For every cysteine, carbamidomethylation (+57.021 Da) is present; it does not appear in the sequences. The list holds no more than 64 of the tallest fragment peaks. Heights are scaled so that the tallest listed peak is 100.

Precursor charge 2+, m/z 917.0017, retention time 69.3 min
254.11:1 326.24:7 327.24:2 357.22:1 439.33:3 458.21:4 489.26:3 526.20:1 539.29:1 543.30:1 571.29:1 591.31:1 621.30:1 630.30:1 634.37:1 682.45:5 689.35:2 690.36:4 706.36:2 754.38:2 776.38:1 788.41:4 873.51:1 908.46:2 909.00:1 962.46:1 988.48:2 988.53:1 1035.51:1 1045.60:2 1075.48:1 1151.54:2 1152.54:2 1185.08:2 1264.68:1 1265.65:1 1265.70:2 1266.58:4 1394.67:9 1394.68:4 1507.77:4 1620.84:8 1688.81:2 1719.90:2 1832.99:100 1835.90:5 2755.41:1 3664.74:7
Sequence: LVILKDYAEVAEWGAR
Conf.: 0.99
Next best: none in contention
Theoretical neutral mass: 1831.9832 Da
Mass error: +3.1 ppm
Intensity explained: 72%
Bond coverage: 10 of 15
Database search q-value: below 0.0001
Observed mass: 1831.989 Da
Order taken from the database: A8-E9, A11-E12, W13-R16
Annotated peaks:
1832.99 → precursor
1394.67 → y12
1620.84 → y14
326.24 → b3
682.45 → b6
1266.58 → y11
1507.77 → y13
788.41 → y7
489.26 → y4
439.33 → b4
988.48 → y9
689.35 → y6
1045.60 → b9
1151.54 → y10
754.38 → y13^2+
1719.90 → y15

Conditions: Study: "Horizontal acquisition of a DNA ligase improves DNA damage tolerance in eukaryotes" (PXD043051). The sample was prepared from Adineta vaga. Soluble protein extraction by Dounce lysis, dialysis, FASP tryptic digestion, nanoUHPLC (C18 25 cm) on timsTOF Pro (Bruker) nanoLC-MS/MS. Recorded for this sample: material: whole animal soluble protein extract. Protein digestion was performed with trypsin. The instrument in this experiment was timsTOF Pro.